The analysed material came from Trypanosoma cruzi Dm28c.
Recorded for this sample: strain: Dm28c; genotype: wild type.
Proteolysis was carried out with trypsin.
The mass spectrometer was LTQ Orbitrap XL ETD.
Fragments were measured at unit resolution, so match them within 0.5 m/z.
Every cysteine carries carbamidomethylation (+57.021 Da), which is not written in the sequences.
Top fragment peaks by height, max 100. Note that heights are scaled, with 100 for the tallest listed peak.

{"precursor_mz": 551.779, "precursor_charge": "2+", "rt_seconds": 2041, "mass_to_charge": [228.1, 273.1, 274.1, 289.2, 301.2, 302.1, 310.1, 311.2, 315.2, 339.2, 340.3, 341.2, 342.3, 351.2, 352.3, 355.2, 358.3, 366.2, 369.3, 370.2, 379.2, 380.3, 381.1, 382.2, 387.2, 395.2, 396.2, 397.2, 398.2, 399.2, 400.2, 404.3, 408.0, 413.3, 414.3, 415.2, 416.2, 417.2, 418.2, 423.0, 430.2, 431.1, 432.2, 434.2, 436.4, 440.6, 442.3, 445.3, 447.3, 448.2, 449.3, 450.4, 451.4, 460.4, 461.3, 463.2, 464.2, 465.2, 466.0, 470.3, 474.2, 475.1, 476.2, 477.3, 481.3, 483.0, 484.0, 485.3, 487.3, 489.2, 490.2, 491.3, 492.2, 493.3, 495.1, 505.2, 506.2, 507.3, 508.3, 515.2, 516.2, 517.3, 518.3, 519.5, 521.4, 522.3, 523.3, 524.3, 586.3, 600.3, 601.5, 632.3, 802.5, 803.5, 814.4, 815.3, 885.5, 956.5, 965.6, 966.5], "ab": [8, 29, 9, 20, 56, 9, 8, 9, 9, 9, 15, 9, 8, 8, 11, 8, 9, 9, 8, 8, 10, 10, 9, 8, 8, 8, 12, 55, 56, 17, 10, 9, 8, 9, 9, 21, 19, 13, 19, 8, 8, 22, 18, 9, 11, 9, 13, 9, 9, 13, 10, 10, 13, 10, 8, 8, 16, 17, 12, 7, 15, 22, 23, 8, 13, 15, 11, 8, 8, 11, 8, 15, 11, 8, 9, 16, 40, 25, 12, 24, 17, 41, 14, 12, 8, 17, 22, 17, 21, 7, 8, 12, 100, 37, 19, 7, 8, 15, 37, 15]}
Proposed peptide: HYGIDIDAAK (0.50); alternatively HYGIDLDAAK (0.50)
The I/L forms fit the peaks equally well.
Precursor neutral mass: 1101.543 Da
Peaks accounted for, assuming the first: 802.5 [y8], 301.2 [b2], 517.3 [y5], 965.6 [y9], 803.5 [y8 isotope], 273.1 [a2], 586.3 [b5], 289.2 [y3], 814.4 [b7], 966.5 [y9 isotope], 956.5 [b9], 340.3 [b3-H2O], 518.3 [y5 isotope], 632.3 [y6], 404.3 [y4], 358.3 [b3], 387.2 [y4-NH3], 885.5 [b8], 815.3 [b7 isotope]